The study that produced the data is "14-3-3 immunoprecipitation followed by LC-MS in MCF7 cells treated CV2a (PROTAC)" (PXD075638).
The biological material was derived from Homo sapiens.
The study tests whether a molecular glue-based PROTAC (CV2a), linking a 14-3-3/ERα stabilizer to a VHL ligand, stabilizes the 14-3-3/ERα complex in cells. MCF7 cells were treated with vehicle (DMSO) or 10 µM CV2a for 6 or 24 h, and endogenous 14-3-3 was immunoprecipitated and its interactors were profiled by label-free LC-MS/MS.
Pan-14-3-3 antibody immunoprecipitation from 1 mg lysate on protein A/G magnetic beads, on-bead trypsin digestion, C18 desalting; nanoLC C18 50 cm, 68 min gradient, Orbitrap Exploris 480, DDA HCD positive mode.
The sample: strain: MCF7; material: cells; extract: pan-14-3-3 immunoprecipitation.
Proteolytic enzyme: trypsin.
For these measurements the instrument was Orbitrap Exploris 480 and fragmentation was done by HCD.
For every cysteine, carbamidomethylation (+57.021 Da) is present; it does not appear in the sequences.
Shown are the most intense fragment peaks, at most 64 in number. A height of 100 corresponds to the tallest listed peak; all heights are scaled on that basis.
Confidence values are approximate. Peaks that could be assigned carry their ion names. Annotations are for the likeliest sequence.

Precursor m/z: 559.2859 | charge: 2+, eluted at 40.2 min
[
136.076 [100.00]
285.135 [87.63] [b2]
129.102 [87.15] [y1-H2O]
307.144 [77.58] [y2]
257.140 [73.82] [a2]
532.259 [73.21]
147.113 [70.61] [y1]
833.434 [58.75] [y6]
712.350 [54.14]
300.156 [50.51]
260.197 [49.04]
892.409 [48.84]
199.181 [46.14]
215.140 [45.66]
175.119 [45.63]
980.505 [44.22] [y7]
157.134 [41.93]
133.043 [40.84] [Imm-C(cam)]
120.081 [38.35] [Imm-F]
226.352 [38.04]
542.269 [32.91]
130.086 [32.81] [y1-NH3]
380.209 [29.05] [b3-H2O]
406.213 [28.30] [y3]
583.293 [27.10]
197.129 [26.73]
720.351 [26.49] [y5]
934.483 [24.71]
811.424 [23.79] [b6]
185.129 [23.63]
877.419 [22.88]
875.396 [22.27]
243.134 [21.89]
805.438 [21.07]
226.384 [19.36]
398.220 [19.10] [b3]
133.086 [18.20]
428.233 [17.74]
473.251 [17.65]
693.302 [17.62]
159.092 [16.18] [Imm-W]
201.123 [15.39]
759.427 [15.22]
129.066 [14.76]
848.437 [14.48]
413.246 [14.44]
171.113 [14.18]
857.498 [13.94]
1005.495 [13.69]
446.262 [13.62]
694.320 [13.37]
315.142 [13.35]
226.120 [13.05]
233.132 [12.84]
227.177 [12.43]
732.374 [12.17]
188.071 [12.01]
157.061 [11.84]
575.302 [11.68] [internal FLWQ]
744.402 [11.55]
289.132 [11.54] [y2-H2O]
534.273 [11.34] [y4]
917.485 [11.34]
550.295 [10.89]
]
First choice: HFLWQVCK
Confidence in the match: 0.99
Runners-up: none in contention
Formula: C53H76N14O11S | Explained intensity: 40% | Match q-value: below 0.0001 | Taxon: Homo sapiens | Residues whose order the peaks leave open: none